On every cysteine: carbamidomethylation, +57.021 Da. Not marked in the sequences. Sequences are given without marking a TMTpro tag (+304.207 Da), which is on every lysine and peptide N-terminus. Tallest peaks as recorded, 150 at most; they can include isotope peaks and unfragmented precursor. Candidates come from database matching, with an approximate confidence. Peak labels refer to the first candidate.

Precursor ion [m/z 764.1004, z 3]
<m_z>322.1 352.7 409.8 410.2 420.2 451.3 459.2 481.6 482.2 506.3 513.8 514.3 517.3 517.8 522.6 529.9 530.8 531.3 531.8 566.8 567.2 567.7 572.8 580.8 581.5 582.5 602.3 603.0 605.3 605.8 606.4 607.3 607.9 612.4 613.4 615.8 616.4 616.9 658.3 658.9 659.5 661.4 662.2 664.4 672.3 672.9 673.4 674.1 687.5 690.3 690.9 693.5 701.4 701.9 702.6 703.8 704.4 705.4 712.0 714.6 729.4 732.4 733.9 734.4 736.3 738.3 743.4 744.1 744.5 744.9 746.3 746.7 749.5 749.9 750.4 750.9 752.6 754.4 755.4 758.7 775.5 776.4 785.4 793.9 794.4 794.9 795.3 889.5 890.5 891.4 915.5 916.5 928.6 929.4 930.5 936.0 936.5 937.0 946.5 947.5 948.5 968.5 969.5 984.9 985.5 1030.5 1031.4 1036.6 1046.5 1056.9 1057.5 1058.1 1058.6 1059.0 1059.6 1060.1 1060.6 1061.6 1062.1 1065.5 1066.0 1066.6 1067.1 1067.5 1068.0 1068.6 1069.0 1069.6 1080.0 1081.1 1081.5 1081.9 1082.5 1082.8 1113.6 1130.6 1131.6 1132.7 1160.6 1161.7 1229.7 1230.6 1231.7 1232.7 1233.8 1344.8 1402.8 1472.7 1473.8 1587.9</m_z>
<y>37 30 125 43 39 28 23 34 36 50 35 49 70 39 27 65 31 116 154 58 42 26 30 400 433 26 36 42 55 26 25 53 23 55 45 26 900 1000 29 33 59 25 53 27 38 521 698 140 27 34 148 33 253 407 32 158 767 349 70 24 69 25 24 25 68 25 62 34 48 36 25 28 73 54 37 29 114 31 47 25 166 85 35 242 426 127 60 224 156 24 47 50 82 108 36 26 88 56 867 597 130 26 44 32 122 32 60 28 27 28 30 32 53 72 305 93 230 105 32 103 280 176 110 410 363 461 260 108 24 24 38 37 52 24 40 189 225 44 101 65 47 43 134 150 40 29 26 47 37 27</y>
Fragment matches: [(322.1, "y2"), (506.3, "y4"), (704.4, "y6"), (775.5, "y7"), (889.5, "y8"), (946.5, "y9"), (1059.6, "y10"), (1130.6, "y11"), (1229.7, "y12"), (1472.7, "y15"), (936.5, "y18^2"), (420.2, "b1"), (409.8, "b4^2"), (531.3, "b7^2"), (1160.6, "b8"), (580.8, "b8^2"), (1231.7, "b9"), (616.4, "b9^2"), (1344.8, "b10"), (672.9, "b10^2"), (701.4, "b11^2"), (794.4, "b13^2"), (928.6, "b16^2"), (985.5, "b17^2"), (1058.6, "b18^2"), (661.4, "a3"), (705.4, "y6 isotope"), (776.4, "y7 isotope"), (890.5, "y8 isotope"), (947.5, "y9 isotope"), (1161.7, "b8 isotope"), (1230.6, "y12 isotope"), (1473.8, "y15 isotope")]
Putative peptide: DRLEGSVVAIGNAPTALFR
Probability: 99%
Modified residues: only the fixed ones
Theoretical neutral mass: 2289.2766 Da
Cleavages seen: 13 of 18
Species: Streptomyces formicae
Measured neutral mass: 2289.279 Da
Stretches of unproven order: R2-E4, G5-V7, P14-T15

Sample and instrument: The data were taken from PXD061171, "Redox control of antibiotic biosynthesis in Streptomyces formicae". Source organism: Streptomyces formicae. Sample details: material: whole-cell biomass; medium: SFM agar; time: 5 days growth. For digestion, trypsin was used. MS/MS on Orbitrap Eclipse, fragmentation by CID. Fragment m/z values are accurate only to about 0.5.